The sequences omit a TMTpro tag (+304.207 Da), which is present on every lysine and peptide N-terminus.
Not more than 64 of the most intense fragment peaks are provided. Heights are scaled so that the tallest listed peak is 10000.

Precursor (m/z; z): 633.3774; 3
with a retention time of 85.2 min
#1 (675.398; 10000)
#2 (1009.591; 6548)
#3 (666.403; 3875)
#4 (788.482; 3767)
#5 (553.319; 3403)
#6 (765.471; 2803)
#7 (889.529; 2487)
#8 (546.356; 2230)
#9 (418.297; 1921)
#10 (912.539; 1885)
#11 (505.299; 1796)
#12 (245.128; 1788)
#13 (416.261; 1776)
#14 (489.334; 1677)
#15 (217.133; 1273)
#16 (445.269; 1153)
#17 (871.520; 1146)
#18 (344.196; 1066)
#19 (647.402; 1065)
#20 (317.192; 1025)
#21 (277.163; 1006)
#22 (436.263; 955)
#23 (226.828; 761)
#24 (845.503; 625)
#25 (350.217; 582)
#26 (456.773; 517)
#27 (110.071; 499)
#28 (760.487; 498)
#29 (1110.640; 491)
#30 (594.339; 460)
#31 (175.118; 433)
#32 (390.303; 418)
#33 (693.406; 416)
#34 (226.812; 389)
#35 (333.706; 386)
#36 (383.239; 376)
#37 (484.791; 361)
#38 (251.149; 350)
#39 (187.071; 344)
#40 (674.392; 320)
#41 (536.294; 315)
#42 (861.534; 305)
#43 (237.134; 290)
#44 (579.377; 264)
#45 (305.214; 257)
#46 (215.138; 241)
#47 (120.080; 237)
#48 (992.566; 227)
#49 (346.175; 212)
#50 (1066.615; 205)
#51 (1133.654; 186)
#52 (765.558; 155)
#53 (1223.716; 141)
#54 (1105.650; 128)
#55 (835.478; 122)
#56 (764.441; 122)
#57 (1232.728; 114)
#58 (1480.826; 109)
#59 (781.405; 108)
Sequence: LAGELTPFVLHVAAR (0.99)
Modified residues: only the fixed ones | Elemental formula: C82[13C]7H145N21[15N]2O22 | Error: -0.3 ppm | Intensity explained: 92% | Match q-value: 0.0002
Ion assignments:
- 175.118: y1
- 317.192: y3
- 416.261: y4
- 553.319: y5
- 277.163: y5²⁺
- 666.403: y6
- 333.706: y6²⁺
- 765.471: y7
- 383.239: y7²⁺
- 912.539: y8
- 456.773: y8²⁺
- 1009.591: y9
- 505.299: y9²⁺
- 1110.640: y10
- 1223.716: y11
- 1480.826: y14
- 418.297: b1
- 489.334: b2
- 546.356: b3
- 675.398: b4
- 788.482: b5
- 889.529: b6
- 1133.654: b8
- 1232.728: b9
- 536.294: y5-NH3
- 992.566: y9-NH3
- 871.520: b6-H2O
- 390.303: a1
- 647.402: a4
- 760.487: a5
- 861.534: a6
- 1105.650: a8
- 187.071: internal GE
- 215.138: internal LT
- 217.133: internal PF-CO
- 237.134: internal HV
- 245.128: internal PF
- 251.149: internal LH
- 344.196: internal PFV
- 346.175: internal TPF
- 350.217: internal VLH
- 594.339: internal PFVLH
- 693.406: internal PFVLHV
- 110.071: imm H
- 120.080: imm F
- 305.214: whole tag

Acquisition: Enzyme: trypsin. Acquired on Orbitrap Fusion Lumos.